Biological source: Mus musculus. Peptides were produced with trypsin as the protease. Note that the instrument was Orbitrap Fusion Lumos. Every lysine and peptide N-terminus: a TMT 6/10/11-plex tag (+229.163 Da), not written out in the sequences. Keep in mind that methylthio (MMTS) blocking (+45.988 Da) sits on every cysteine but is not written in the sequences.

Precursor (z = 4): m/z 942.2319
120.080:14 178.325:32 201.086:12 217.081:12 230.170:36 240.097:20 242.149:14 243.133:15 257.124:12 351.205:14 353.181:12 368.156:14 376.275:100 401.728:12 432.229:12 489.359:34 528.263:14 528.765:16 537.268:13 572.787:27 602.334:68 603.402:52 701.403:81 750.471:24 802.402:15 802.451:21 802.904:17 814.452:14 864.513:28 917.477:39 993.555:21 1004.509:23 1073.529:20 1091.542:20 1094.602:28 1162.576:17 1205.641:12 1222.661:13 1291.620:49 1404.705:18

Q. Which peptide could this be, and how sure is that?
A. SDGLVTDSSAELQALEQQLEEAQTENFNIK, 99%

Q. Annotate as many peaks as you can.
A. 120.080 -> imm. F | 201.086 -> int. AE | 217.081 -> int. TD | 230.170 -> whole tag | 242.149 -> int. LQ | 243.133 -> int. EL | 257.124 -> int. QQ | 376.275 -> y1 | 432.229 -> b2 | 489.359 -> y2 | 602.334 -> b4 | 603.402 -> y3 | 701.403 -> b5 | 750.471 -> y4 | 802.451 -> b6 | 864.513 -> y5 | 917.477 -> b7 | 993.555 -> y6 | 1004.509 -> b8 | 1073.529 -> b9-H2O | 1091.542 -> b9 | 1094.602 -> y7 | 1162.576 -> b10 | 1205.641 -> y8-NH3 | 1222.661 -> y8 | 1291.620 -> b11 | 1404.705 -> b12

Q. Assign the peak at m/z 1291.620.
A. Peak at m/z 1291.620, assigned b11: the first 11 residues (SDGLVTDSSAE), charge 1+.

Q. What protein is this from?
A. Early endosome antigen 1 (Eea1, Q8BL66), residues 126 to 155.